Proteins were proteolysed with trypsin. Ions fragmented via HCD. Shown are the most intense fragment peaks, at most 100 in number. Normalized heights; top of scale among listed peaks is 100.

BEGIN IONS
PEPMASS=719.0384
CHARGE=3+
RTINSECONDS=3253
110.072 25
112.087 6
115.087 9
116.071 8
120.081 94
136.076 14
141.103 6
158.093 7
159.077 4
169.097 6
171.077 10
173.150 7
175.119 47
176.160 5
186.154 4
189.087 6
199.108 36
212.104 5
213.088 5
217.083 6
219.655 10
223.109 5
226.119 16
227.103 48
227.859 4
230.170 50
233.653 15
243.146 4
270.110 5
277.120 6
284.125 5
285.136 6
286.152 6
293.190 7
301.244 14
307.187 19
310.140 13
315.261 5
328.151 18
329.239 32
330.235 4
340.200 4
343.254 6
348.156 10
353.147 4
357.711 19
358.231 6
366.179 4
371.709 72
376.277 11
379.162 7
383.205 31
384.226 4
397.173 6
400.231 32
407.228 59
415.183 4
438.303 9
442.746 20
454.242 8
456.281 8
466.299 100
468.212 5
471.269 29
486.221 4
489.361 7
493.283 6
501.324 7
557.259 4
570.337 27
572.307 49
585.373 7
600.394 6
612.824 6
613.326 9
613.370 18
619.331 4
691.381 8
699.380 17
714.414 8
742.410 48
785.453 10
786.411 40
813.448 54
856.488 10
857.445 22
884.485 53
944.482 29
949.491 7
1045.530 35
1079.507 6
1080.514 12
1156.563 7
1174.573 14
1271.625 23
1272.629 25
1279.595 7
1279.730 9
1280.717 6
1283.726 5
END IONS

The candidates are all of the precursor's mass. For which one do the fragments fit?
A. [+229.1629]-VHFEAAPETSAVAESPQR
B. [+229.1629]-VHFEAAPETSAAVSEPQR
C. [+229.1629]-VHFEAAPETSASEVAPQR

The answer is [+229.1629]-VHFEAAPETSASEVAPQR, option C.

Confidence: 99%
Fragment annotation: {"466.299": "b2", "120.081": "Imm-F", "371.709": "b4^2+", "407.228": "b5^2+", "813.448": "b5", "884.485": "b6", "230.170": "tag ion", "742.410": "b4", "227.103": "internal PE", "175.119": "y1", "786.411": "y7", "199.108": "internal PE-CO", "1045.530": "y10", "400.231": "y3", "329.239": "b1", "383.205": "y3-NH3", "944.482": "y9", "471.269": "y4", "570.337": "y5", "1272.629": "y12 iso1", "110.072": "Imm-H", "1271.625": "y12", "857.445": "y8", "442.746": "b6^2+", "307.187": "b3^2+", "613.370": "b3", "328.151": "internal PET", "699.380": "y6", "226.119": "internal PQ", "233.653": "b2^2+", "301.244": "a1", "1174.573": "y11", "310.140": "internal PET-H2O", "171.077": "internal TS-H2O", "785.453": "a5", "856.488": "a6", "348.156": "internal FEA", "438.303": "a2", "454.242": "y4-NH3", "714.414": "a4", "158.093": "y1-NH3", "585.373": "a3", "1156.563": "y11-H2O", "169.097": "internal AP", "189.087": "internal TS", "286.152": "y2-NH3", "217.083": "internal SE", "277.120": "internal FE", "141.103": "internal AP-CO", "285.136": "internal HF", "112.087": "Imm-R-NH3", "415.183": "internal PETS", "159.077": "internal SA", "486.221": "internal PETSA"}